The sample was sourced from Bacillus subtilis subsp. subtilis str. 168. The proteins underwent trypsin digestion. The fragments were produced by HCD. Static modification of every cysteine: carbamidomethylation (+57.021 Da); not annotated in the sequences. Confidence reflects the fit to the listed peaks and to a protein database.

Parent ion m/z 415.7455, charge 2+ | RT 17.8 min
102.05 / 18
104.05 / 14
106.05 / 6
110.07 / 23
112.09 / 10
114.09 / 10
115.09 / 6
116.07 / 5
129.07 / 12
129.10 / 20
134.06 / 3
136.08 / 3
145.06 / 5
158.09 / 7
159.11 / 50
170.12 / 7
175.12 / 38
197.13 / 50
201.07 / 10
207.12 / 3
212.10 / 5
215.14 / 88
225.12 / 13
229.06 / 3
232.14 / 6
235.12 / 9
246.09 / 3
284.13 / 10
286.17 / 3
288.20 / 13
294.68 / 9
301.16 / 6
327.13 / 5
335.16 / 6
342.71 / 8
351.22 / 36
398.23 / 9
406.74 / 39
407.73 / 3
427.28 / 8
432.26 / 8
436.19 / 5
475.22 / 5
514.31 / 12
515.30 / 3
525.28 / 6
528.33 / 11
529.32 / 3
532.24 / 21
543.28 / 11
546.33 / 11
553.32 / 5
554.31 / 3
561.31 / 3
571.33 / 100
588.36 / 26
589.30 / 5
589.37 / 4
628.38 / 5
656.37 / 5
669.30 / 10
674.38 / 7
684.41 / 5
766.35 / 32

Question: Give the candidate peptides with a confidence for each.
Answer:
  EIGSRIR | probable

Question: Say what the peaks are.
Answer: 102.05 a1 | 112.09 R-NH3 immonium | 145.06 internal-GS | 158.09 y1-NH3 | 175.12 y1 | 215.14 a2 | 225.12 b2-H2O | 286.17 y5-NH3^2 | 288.20 y2 | 294.68 y5^2 | 301.16 internal-GSR | 342.71 y6-NH3^2 | 351.22 y6^2 | 406.74 p-H2O^2 | 427.28 y3-NH3 | 514.31 y4-NH3 | 525.28 b5-H2O | 543.28 b5 | 571.33 y5-NH3 | 588.36 y5 | 628.38 a6 | 656.37 b6 | 684.41 y6-NH3

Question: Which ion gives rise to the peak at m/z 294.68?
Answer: That's y5^2 at m/z 294.68, in other words the last 5 residues (GSRIR), charge 2+.

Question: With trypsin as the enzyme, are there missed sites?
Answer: 1, on the C-terminal side of R5.